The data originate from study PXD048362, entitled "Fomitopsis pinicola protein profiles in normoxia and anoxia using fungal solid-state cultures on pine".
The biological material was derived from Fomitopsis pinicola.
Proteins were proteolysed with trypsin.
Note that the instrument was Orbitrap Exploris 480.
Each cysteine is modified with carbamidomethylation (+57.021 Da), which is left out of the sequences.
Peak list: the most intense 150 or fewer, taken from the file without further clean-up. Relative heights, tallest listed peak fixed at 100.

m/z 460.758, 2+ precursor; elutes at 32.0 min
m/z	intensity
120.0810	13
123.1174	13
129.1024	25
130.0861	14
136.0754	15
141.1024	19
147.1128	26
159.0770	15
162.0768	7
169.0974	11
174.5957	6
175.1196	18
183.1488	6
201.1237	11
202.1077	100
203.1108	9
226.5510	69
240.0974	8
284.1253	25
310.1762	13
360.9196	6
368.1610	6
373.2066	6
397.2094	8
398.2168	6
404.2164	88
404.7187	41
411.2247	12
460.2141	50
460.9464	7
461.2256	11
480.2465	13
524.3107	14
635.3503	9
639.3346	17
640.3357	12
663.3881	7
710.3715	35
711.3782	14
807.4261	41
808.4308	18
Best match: IPADITYK
Confidence: very strong, 99%
Formula: C43H69N9O13 | Calculated monoisotopic mass: 919.5015 Da | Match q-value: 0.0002 | Residues the ladder does not order: none
Ion assignments: 129.10 (y1-H2O) | 130.09 (y1-NH3) | 136.08 (Imm-Y) | 141.10 (internal PA-CO) | 147.11 (y1) | 169.10 (internal PA) | 183.15 (a2) | 284.13 (internal PAD) | 310.18 (y2) | 397.21 (b4) | 404.22 (y7^2) | 404.72 (y7^2 isotope) | 411.22 (y3) | 524.31 (y4) | 639.33 (y5) | 640.34 (y5 isotope) | 710.37 (y6) | 711.38 (y6 isotope) | 807.43 (y7) | 808.43 (y7 isotope)